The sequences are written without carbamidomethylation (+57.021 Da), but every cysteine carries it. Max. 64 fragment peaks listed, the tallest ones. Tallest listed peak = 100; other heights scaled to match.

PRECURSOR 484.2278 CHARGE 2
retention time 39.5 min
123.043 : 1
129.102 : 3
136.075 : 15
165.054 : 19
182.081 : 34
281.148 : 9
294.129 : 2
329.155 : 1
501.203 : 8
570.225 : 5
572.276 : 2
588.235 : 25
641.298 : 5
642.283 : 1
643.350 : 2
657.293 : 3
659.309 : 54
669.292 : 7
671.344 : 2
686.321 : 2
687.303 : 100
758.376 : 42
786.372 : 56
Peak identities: 182.081 -> y1+ +Y | 281.148 -> y2+ +V | 329.155 -> b3+ +DGR | 501.203 -> b5+ +GD | 588.235 -> b6+ +S | 687.303 -> b7+ +V | 786.372 -> b8+ +V | 570.225 -> b6-H2O+ | 669.292 -> b7-H2O+ | 659.309 -> a7+ | 758.376 -> a8+ | 136.075 -> imm. Y
Interpretation: DGRGDSVVY
Assignment confidence: high
Mods: none
Molecular formula: C40H62N12O16
Calculated monoisotopic mass: 966.4407 Da
Precursor mass error: +0.4 ppm
Explained intensity: 89%
Bond coverage: 5 of 8
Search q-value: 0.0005
Measured neutral mass: 966.441 Da
Order not shown by the fragments: D1-R3, G4-D5

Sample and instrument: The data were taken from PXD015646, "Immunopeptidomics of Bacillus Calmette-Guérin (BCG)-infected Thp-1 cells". Sample details: organism: Homo sapiens infected with Mycobacterium bovis BCG; strain: THP-1; material: macrophage-like cells (PMA-differentiated); treatment: infection with BCG-GFP; extract: HLA class I-bound peptides (W6/32 immunoprecipitation); fraction: pooled odd HPLC fractions. The peptides were analyzed without enzymatic digestion. MS used: Orbitrap Fusion Lumos.